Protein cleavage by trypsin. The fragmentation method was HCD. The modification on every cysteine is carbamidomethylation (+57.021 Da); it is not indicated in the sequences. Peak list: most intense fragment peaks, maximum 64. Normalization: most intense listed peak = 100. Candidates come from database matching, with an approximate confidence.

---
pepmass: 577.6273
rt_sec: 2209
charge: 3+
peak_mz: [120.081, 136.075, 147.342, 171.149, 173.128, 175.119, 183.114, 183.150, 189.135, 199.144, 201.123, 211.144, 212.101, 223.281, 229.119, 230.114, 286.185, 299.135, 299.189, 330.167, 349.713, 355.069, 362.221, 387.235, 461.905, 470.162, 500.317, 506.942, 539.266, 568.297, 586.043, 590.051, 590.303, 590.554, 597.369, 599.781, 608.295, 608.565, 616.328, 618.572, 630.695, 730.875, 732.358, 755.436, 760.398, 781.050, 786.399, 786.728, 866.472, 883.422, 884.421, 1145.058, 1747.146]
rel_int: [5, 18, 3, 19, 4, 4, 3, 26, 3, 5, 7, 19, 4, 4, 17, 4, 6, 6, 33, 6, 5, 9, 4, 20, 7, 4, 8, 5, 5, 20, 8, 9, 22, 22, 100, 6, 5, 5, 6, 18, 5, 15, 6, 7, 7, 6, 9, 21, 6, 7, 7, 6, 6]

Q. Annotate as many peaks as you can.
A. imm(Y) (136.075) | y1 (189.135) | a2 (201.123) | b2 (229.119) | y2 (286.185) | int(PNS) (299.135) | y5^2 (299.189) | b3 (330.167) | y6^2 (349.713) | y3 (387.235) | y4 (500.317) | y5 (597.369) | y7 (755.436) | y8-NH3 (866.472)

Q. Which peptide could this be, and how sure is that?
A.
- LDTPNSYGQGTPLTPR(me), high, 99%

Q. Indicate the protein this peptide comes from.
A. Histone-lysine N-methyltransferase SETD1B (SETD1B, Q9UPS6), residues 263 to 278.

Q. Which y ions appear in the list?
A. y1, y2, y3, y4, y5, y6 and y7.

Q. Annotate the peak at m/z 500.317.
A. The peak at m/z 500.317 is assigned to y4, which represents the last 4 residues (LTPR), charge 1+.

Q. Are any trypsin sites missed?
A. No site was missed.